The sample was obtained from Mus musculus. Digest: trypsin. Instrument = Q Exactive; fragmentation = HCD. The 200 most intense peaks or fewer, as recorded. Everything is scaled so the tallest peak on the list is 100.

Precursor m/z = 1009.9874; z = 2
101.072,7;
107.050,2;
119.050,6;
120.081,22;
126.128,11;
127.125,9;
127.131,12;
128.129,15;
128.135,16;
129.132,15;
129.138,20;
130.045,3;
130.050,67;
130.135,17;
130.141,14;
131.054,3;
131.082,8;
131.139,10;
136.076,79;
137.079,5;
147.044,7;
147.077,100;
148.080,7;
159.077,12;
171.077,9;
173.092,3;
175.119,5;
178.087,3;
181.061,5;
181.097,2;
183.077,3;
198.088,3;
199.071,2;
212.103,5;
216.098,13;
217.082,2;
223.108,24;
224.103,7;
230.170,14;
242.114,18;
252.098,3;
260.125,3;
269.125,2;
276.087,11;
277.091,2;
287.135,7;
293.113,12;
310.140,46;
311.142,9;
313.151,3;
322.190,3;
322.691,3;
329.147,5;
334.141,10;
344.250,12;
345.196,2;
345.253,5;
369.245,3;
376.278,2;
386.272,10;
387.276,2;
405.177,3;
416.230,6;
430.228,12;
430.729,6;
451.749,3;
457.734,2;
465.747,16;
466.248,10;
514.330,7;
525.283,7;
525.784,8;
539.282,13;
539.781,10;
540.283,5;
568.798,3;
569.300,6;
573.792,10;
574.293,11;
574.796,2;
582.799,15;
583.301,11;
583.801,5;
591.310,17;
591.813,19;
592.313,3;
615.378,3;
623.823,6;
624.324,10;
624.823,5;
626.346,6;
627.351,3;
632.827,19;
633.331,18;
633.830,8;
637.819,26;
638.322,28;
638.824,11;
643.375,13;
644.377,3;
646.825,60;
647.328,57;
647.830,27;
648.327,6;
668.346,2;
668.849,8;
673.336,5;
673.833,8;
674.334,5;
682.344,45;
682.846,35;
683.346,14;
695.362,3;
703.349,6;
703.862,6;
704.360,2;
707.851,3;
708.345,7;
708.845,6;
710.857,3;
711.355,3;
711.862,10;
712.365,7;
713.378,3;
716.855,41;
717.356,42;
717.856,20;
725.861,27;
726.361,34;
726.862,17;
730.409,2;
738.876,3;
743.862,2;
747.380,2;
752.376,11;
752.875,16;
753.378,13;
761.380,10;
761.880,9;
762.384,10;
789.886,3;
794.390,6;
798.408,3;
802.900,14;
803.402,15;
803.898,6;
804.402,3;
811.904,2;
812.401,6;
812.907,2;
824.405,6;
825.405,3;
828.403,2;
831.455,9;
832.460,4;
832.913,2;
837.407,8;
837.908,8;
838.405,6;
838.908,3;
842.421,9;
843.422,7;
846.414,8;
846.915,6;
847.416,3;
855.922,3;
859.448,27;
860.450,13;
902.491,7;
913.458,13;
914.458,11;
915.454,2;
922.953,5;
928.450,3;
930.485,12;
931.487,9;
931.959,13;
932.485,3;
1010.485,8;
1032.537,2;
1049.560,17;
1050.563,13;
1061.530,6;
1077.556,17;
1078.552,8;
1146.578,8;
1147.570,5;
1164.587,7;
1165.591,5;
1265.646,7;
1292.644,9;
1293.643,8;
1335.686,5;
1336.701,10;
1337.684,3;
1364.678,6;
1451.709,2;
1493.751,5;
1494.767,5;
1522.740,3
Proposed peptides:
  [TMT6plex]-RQESEAFSQASATSYQ (confidence 0.99)
Precursor mass error: +2.9 ppm
Matched intensity: 69%
Protein: Myomesin-1 (Myom1, Q62234)
Taxon: Mus musculus
Fragment matches: y1+ (147.077); y2+ (310.140); b1+ (386.272); b2+ (514.330); b3+ (643.375); b4+ (730.409); b5+ (859.448); b6+ (930.485); b7+ (1077.556); b8+ (1164.587); b8++ (582.799); b9+ (1292.644); b9++ (646.825); b10++ (682.344); b11++ (725.861); b12++ (761.380); b13++ (811.904); y2-NH3+ (293.113); b3-NH3+ (626.346); b4-NH3+ (713.378); b5-NH3+ (842.421); b6-NH3+ (913.458); b8-H2O+ (1146.578); b8-H2O++ (573.792); b9-H2O++ (637.819); b10-H2O++ (673.336); b10-NH3++ (673.833); b11-H2O++ (716.855); b12-H2O++ (752.376); b13-H2O++ (802.900); b14-H2O++ (846.414); a3+ (615.378); a5+ (831.455); a6+ (902.491); a7+ (1049.560); AS-CO internal (131.082); AS internal (159.077); AT internal (173.092); SQ-H2O internal (198.088); ES-H2O internal (199.071); SQ internal (216.098); ES internal (217.082); SAT-H2O internal (242.114); SAT internal (260.125); SQA-H2O internal (269.125); SQA internal (287.135); imm Q (101.072); imm F (120.081); imm Y (136.076); tag ion (230.170); tag reporter (126.128); tag reporter (127.125); tag reporter (127.131); tag reporter (128.129); tag reporter (128.135); tag reporter (129.132); tag reporter (129.138); tag reporter (130.135); tag reporter (130.141); tag reporter (131.139); imm Y M+1 (137.079); y1+ M+1 (148.080); y2+ M+1 (311.142); b1+ M+1 (387.276); b8-H2O++ M+1 (574.293); b8-H2O++ M+2 (574.796); b8++ M+1 (583.301); b8++ M+2 (583.801); b3-NH3+ M+1 (627.351); b9-H2O++ M+1 (638.322); b9-H2O++ M+2 (638.824); b3+ M+1 (644.377); b9++ M+1 (647.328); b9++ M+2 (647.830); b9++ M+3 (648.327); b10-NH3++ M+1 (674.334); b10++ M+1 (682.846); b10++ M+2 (683.346); b11-H2O++ M+1 (717.356); b11-H2O++ M+2 (717.856); b11++ M+1 (726.361); b11++ M+2 (726.862); b12-H2O++ M+1 (752.875); b12-H2O++ M+2 (753.378); b12++ M+1 (761.880); b12++ M+2 (762.384); b13-H2O++ M+1 (803.402); b13-H2O++ M+2 (803.898); b13-H2O++ M+3 (804.402); a5+ M+1 (832.460); b5-NH3+ M+1 (843.422); b14-H2O++ M+1 (846.915); b14-H2O++ M+2 (847.416); b5+ M+1 (860.450); b6-NH3+ M+1 (914.458); b6-NH3+ M+2 (915.454); b6+ M+1 (931.487); b6+ M+2 (932.485); a7+ M+1 (1050.563); b7+ M+1 (1078.552); b8+ M+1 (1165.591); b9+ M+1 (1293.643)